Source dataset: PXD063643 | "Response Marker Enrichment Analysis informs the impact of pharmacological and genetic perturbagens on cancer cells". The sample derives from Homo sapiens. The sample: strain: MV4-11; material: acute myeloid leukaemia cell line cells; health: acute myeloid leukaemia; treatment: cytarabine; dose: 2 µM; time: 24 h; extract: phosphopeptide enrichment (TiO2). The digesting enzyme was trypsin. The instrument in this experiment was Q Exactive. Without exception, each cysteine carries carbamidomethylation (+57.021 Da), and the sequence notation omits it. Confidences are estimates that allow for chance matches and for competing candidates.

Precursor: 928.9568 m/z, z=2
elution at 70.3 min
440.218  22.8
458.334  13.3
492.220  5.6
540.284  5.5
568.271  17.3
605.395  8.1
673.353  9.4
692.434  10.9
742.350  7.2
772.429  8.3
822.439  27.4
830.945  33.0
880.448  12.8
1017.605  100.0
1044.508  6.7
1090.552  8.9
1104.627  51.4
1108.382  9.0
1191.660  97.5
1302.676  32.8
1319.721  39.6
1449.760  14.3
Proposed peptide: LGS(+79.97)AEQSSPDLSFLVVK
Confidence: 90%
Other possibilities: n/a
Modified residues: phosphorylation on S3
Monoisotopic mass: 1855.8969 Da
Precursor mass error: +1.2 ppm
Explained intensity: 68%
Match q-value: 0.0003
Species: Homo sapiens
Stretches of unproven order: L1-E5, P9-L11, L14-K17
Matched peaks:
b5-98: 440.218
y4: 458.334
b6-98: 568.271
y5: 605.395
int PDLSFL: 673.353
y6: 692.434
y9: 1017.605
y10: 1104.627
y11: 1191.660
y12: 1319.721